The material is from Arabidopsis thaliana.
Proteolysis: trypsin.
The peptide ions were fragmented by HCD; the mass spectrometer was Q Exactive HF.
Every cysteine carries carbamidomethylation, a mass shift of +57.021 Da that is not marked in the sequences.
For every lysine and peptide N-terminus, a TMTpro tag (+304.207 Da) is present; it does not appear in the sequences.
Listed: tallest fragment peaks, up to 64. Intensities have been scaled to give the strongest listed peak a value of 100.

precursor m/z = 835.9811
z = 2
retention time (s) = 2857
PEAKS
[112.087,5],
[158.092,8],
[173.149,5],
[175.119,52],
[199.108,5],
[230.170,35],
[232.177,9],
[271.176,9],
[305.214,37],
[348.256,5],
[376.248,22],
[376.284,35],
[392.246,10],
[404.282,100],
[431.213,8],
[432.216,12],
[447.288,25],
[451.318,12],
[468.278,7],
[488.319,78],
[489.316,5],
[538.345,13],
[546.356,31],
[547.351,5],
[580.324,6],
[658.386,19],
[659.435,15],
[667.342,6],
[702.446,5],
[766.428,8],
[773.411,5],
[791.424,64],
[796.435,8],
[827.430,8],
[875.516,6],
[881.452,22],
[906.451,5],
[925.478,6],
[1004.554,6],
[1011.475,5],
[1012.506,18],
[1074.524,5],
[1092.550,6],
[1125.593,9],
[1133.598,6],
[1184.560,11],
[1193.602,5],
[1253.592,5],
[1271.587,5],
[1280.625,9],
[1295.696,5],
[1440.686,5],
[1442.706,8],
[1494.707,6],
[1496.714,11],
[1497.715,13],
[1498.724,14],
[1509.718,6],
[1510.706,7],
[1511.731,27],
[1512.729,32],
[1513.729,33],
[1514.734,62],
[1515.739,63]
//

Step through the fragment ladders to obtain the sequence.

A neutral mass of 1669.948 Da follows from the precursor at m/z 835.9811 with charge 2+.

Reading the y ions from the C-terminus, with water plus a proton (19.018) as the start:
y1 451.318: +432.300 = K(+304.21)
y2 538.345: +87.027 = S
y4 796.435: +258.090 = tentatively E + E
y5 925.478: +129.043 = E
y6 1012.506: +87.028 = S
y7 1125.593: +113.087 = L/I
y9 1295.696: +170.103 = a gap (could be A + V, or G + L/I, in either order)
Between the last y ion and the whole peptide (MH+): 375.26 = A with the terminal +304.21

From the N-terminus, the b series, with one proton (1.007) as its origin:
b1 376.248: +375.241 = A with the terminal +304.21
b2 447.288: +71.040 = A
b3 546.356: +99.068 = V
b4 659.435: +113.079 = L/I
b6 875.516: +216.081 = a gap (could be D + T, or E + S, in either order)
b7 1004.554: +129.038 = E
b8 1133.598: +129.044 = E
Final b -> MH+ less water: 519.35 = a gap (could be K(+304.21) + S, in either order)

The peptide assignment is AAVISEEESK, for which the calculated mass is 1669.938 Da. Note that the steps do not separate L from I.

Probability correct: 90%
Ions assigned:
305.214 → cleaved tag
348.256 → a1
376.248 → b1
447.288 → b2
451.318 → y1
538.345 → y2
546.356 → b3
659.435 → b4
796.435 → y4
875.516 → b6
925.478 → y5
1004.554 → b7
1012.506 → y6
1125.593 → y7
1133.598 → b8
1295.696 → y9